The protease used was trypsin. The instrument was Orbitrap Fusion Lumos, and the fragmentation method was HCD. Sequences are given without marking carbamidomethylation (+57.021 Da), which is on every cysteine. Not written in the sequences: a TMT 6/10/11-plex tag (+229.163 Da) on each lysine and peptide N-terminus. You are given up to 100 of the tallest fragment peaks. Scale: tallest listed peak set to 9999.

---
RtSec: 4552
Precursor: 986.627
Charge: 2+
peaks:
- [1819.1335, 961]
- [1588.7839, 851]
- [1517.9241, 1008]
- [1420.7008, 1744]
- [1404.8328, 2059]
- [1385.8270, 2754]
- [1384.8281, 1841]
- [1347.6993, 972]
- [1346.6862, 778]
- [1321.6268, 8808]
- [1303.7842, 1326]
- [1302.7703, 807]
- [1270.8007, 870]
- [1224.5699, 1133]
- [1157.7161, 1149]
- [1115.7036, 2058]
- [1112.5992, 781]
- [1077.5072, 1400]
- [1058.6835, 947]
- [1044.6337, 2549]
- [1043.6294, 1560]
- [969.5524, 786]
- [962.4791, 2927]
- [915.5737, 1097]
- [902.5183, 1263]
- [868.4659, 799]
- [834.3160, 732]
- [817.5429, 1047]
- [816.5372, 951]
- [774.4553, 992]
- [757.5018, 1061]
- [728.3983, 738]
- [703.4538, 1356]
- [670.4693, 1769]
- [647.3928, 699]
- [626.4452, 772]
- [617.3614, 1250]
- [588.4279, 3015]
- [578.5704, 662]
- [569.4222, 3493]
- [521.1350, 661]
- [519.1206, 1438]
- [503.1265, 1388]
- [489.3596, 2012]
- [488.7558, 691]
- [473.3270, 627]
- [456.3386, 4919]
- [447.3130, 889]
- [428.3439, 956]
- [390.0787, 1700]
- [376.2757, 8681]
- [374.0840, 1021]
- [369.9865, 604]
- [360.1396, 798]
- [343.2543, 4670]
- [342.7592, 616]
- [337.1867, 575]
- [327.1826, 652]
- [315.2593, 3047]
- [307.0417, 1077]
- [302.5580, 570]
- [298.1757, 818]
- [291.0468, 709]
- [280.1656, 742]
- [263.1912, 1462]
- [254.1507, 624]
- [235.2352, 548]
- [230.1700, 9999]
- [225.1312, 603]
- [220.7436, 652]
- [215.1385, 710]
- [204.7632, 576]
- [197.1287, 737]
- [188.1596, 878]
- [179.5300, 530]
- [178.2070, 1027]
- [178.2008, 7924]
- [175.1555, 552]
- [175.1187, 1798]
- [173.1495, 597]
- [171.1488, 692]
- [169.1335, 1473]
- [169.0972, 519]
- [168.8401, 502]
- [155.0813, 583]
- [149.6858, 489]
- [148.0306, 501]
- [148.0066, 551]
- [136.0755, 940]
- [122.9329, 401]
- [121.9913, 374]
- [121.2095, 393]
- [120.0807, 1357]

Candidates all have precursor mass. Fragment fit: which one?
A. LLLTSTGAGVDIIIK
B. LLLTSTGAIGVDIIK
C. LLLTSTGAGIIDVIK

It's C: LLLTSTGAGIIDVIK. b and y ions matched in the spectrum: 10 for A, 10 for B and 13 for C.

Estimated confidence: 99%
Interpreted peaks:
y1 376.2757
y2 489.3596
y3 588.4279
y4 703.4538
y5 816.5372
b1 343.2543
b2 456.3386
b3 569.4222
b4 670.4693
b5 757.5018
b7 915.5737
b9 1043.6294
b12 1384.8281
y12-H2O 1385.8270
a1 315.2593
a2 428.3439
whole tag 230.1700